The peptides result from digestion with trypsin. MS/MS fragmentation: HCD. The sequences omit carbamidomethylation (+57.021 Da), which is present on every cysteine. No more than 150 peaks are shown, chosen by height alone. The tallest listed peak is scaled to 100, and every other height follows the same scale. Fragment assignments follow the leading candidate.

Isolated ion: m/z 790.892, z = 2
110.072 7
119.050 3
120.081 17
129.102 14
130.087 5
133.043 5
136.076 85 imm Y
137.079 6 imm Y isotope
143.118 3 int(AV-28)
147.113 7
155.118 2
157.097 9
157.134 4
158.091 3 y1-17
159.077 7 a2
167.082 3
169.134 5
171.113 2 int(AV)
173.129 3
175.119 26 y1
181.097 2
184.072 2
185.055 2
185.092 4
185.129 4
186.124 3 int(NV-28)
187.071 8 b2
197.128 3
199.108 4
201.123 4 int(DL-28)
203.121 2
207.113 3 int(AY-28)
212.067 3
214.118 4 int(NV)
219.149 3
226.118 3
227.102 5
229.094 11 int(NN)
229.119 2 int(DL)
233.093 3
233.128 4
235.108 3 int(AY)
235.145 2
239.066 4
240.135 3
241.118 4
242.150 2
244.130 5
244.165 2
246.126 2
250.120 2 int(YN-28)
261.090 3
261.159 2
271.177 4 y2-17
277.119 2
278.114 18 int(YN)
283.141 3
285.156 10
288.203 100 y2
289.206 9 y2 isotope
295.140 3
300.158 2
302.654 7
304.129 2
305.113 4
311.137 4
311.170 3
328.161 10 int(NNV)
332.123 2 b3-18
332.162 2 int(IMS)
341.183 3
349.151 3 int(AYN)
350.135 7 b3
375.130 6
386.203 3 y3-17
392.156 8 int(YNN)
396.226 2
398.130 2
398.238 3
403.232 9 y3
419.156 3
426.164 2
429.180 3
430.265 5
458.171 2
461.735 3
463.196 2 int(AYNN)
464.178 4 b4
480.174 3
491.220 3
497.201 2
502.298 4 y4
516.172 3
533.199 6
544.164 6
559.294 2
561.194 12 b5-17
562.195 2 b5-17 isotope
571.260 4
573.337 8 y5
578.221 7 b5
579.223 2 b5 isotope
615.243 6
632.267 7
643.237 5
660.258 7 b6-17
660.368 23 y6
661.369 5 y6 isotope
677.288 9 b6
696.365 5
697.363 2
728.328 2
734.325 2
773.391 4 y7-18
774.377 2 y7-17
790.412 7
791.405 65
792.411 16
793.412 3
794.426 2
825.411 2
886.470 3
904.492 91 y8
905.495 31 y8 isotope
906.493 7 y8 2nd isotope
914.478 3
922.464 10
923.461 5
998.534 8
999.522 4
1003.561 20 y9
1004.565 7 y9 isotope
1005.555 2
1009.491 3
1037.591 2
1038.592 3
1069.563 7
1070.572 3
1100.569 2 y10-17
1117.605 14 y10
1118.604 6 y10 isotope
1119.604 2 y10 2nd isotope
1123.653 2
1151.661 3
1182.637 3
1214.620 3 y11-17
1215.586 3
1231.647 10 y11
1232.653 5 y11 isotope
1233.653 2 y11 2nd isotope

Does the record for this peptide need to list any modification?
No, there is none to report.

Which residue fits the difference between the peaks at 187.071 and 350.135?
Gap of 163.064 observed, consistent with residue mass 163.063 for tyrosine (Y).

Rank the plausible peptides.
DAYNNVIMSAVDLR
How sure: 99%

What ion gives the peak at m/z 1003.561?
The peak at m/z 1003.561 is y9: the last 9 residues (VIMSAVDLR), charge 1+.